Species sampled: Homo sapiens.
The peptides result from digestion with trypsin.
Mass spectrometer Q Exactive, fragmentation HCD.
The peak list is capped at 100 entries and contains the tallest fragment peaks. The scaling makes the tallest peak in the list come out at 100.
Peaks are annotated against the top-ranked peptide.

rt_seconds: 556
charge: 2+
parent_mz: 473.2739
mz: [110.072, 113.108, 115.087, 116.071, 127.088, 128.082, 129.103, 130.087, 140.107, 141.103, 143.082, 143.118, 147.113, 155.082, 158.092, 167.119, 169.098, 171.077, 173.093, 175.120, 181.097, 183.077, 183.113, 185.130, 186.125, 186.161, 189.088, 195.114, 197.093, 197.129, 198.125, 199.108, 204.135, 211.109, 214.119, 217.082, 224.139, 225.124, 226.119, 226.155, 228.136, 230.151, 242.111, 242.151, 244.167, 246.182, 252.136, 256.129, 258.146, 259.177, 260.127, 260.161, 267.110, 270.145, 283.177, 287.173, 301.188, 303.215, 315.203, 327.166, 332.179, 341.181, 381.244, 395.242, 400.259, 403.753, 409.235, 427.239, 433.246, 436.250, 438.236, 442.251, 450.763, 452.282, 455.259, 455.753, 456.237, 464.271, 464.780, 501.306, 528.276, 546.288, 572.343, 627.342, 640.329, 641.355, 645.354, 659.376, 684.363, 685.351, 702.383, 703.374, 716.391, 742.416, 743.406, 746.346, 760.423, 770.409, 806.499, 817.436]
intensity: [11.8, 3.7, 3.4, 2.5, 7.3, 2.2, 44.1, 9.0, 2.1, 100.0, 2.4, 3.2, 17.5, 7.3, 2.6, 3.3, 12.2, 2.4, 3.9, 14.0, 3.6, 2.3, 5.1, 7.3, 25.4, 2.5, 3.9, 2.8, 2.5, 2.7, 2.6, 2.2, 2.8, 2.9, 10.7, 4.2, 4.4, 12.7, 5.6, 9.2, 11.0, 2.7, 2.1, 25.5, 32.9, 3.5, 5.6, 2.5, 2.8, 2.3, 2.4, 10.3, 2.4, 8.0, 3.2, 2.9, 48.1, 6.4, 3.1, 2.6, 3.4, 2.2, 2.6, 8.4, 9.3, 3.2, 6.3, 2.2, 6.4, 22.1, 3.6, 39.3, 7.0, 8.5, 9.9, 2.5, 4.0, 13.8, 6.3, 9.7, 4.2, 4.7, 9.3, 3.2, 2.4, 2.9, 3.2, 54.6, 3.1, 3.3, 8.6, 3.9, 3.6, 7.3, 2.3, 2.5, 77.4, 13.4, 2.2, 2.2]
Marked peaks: 760.423: y8; 659.376: y7; 301.188: y3; 129.103: y1-H2O; 244.167: y2; 242.151: y5-H2O 2+; 147.113: y1; 464.271: precursor-H2O 2+; 214.119: b4-H2O 2+; 501.306: y5; 572.343: y6; 400.259: y4; 226.155: y2-H2O; 130.087: y1-NH3; 702.383: b7; 270.145: b2-NH3; 742.416: y8-H2O; 546.288: b5; 528.276: b5-H2O; 685.351: b7-NH3; 283.177: y3-H2O; 645.354: b6; 287.173: b2; 258.146: internal TVG; 260.127: internal TSA; 259.177: a2
Sequence: K[Carbamidomethyl]TSATVGPK
P(correct): 75%
Alternative assignments: [Carbamidomethyl]-KTSATVGPK (15%)
Organism: Homo sapiens